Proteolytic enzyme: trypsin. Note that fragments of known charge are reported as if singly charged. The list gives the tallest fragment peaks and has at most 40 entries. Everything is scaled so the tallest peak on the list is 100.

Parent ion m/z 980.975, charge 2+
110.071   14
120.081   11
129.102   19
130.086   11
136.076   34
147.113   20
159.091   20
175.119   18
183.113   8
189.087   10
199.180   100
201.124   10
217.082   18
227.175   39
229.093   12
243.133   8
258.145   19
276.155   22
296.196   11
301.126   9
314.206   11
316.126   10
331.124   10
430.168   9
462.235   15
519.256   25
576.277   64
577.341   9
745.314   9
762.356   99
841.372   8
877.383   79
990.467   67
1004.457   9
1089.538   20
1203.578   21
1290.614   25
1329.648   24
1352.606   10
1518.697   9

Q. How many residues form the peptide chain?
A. Number of residues: 17.

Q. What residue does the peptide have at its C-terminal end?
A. Lysine, symbol K.

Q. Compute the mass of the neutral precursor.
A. Applying (m/z − 1.00728) × 2 yields 1959.935 Da.

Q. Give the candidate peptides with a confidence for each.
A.
#1 IISENNSNVIDWGGWEK	99%

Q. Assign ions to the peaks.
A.
199.18 → a2
762.36 → y6
877.38 → y7
990.47 → y8
576.28 → y5
227.18 → b2
1290.61 → y11
519.26 → y4
276.16 → y2
1203.58 → y10
147.11 → y1
159.09 → immonium W
1089.54 → y9
258.15 → y2-H2O
129.10 → y1-H2O
217.08 → int(SE)
462.24 → y3
229.09 → int(NN)
314.21 → b3
296.20 → b3-H2O
130.09 → y1-NH3
316.13 → int(WE)
331.12 → int(SEN)
201.12 → int(IS)
189.09 → int(SE-CO)
1518.70 → y13
430.17 → int(NNSN)
183.11 → int(IS-H2O)

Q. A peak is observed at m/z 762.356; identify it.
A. m/z 762.356 is due to y6, that is, the last 6 residues (WGGWEK), charge 1+.